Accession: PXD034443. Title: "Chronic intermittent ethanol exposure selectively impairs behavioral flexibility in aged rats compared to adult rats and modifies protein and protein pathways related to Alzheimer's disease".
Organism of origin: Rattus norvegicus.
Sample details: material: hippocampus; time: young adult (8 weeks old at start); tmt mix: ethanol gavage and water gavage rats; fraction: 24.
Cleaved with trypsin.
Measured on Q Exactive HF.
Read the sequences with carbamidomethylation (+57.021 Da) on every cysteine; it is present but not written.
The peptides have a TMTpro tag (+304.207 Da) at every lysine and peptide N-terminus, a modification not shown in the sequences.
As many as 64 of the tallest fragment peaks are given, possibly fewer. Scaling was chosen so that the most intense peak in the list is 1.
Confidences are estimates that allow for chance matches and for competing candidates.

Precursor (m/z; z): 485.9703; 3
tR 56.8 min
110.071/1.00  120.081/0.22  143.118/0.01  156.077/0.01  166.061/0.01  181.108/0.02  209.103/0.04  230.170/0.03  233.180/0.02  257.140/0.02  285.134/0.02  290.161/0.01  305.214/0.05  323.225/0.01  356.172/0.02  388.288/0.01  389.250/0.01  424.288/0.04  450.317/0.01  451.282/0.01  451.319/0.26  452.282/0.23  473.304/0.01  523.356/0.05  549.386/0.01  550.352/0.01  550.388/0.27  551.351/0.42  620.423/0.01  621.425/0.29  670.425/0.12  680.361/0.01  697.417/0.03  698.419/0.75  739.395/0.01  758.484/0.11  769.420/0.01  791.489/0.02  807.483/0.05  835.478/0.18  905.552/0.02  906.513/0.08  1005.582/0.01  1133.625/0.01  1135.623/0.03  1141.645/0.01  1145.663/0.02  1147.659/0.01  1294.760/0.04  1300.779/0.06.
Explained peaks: y1 (451.319); y2 (550.388); y3 (621.425); y4 (758.484); y5 (905.552); b1 (452.282); b2 (551.351); b3 (698.419); b4 (835.478); b5 (906.513); b6 (1005.582); a1 (424.288); a2 (523.356); a3 (670.425); a4 (807.483); int(HA-CO) (181.108); int(HA) (209.103); int(FH-CO) (257.140); int(FH) (285.134); int(FHA) (356.172); H immonium (110.071); F immonium (120.081); intact tag (305.214)
First choice: FVFHAVK [0.99]
Chemical formula: C59[13C]14H112N12[15N]4O14 | Monoisotopic mass: 1454.8895 Da | Error: -0.3 ppm | Explained intensity: 90% | Bonds covered: 6 of 6 | Protein: Guanine nucleotide-binding protein subunit alpha-12 (Gna12, Q63210) | Residues: 359-365 | Measured neutral mass: 1454.889 Da | Order not fixed by the main ion series: none